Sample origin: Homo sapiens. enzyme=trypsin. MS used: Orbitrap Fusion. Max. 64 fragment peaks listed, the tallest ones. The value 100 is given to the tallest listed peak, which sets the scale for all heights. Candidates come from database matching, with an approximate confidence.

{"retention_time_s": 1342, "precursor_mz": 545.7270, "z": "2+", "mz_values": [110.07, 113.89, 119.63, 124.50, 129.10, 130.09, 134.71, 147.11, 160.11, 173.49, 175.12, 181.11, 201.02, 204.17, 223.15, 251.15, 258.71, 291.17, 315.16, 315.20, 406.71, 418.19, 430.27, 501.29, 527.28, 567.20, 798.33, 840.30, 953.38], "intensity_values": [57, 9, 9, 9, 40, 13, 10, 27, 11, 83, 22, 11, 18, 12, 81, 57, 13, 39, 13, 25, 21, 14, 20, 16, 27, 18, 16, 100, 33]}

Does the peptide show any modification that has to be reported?
Yes, record carboxymethylation on C6.

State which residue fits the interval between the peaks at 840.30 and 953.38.
The gap amounts to 113.08; the matching residue is leucine or isoleucine (L/I) at residue mass 113.08.

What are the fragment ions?
* 110.07 = Imm-H
* 129.10 = y1-18
* 130.09 = y1-17
* 147.11 = y1
* 223.15 = a2
* 251.15 = b2
* 291.17 = y3
* 567.20 = y5
* 840.30 = y8
* 953.38 = y9

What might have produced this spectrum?
  HIGTDC[Carboxymethyl]DSGK (99%)